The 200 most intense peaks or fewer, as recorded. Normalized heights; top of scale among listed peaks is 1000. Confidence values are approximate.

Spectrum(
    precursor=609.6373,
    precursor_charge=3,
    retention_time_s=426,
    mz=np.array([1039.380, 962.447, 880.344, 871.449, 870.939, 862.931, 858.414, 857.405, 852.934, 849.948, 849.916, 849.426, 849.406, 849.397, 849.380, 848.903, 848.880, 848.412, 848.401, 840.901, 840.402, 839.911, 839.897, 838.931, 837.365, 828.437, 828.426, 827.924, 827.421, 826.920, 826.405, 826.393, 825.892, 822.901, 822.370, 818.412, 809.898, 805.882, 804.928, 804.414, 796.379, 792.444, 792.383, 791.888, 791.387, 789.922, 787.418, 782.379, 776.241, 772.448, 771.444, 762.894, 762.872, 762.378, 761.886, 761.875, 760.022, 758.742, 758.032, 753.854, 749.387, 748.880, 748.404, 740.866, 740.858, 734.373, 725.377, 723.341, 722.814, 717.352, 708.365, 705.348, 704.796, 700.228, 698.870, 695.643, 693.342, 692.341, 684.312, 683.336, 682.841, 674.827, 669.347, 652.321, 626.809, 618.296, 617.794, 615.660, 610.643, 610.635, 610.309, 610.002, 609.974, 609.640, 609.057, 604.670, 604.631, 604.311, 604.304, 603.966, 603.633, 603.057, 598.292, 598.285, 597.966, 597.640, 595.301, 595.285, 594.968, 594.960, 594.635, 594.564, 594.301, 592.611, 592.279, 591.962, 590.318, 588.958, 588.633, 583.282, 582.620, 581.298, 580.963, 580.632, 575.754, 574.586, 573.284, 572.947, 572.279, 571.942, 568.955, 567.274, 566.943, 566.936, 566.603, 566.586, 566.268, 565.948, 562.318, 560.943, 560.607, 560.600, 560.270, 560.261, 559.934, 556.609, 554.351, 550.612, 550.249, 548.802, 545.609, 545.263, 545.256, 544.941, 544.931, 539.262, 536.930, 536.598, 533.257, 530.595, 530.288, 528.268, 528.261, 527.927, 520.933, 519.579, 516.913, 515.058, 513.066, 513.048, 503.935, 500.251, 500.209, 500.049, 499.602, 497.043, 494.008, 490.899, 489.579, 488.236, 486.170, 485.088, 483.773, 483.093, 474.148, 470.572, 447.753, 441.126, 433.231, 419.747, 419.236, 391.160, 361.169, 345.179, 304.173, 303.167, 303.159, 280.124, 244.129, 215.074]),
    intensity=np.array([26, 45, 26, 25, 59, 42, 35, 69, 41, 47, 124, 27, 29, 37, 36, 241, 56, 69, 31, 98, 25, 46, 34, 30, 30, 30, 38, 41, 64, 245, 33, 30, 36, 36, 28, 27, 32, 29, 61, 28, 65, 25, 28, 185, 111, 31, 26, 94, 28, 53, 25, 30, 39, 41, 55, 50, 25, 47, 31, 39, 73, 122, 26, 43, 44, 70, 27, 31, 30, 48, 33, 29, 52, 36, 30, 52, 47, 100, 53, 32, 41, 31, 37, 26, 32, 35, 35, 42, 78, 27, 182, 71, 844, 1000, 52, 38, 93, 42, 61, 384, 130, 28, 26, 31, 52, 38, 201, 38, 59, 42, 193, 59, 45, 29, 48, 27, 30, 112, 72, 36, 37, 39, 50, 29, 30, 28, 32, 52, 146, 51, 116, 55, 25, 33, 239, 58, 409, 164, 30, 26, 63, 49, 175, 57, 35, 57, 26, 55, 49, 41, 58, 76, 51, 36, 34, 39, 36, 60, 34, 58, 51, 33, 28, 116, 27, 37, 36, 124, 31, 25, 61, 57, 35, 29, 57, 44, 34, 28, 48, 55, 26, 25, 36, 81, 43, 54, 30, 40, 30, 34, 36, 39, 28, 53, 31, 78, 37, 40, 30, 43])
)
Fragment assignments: y(3) 361.17; b(8)++ 433.23; y(9)++ 550.25; y(15)+++ 580.63; y(15)+++ M+1 580.96; y(15)+++ M+2 581.30; parent-H2O+++ 603.63; parent-NH3+++ 603.97; parent-NH3+++ M+1 604.30; parent+++ 609.64; parent+++ M+1 609.97; parent+++ M+2 610.31; parent+++ M+3 610.64; y(11)++ 692.34; y(12)++ 748.88; y(12)++ M+1 749.39; b(14)-H2O++ 782.38; b(14)++ 791.39; b(14)++ M+1 791.89; b(14)++ M+2 792.38; y(14)-NH3++ 818.41; y(14)++ 826.92; y(14)++ M+1 827.42; y(14)++ M+2 827.92; y(14)++ M+3 828.43; b(15)-NH3++ 839.90; b(15)-NH3++ M+1 840.40; b(15)++ 848.41; y(8) 962.45
Best match: SSGVIQRHTEKENDNL, very likely
Monoisotopic mass: 1825.8919 Da
Error: -1.0 ppm
Protein match: Scavenger receptor cysteine-rich type 1 protein M130 (Cd163, Q2VLH6)
Position in protein: 1106-1121
Species: Mus musculus
Neutral mass: 1825.890 Da

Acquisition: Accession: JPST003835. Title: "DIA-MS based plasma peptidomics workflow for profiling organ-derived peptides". Taxon: Mus musculus. Sample conditions: material: muscle; extract: endogenous peptide extract. Digestion enzyme: none used. The measurements were made on timsTOF HT.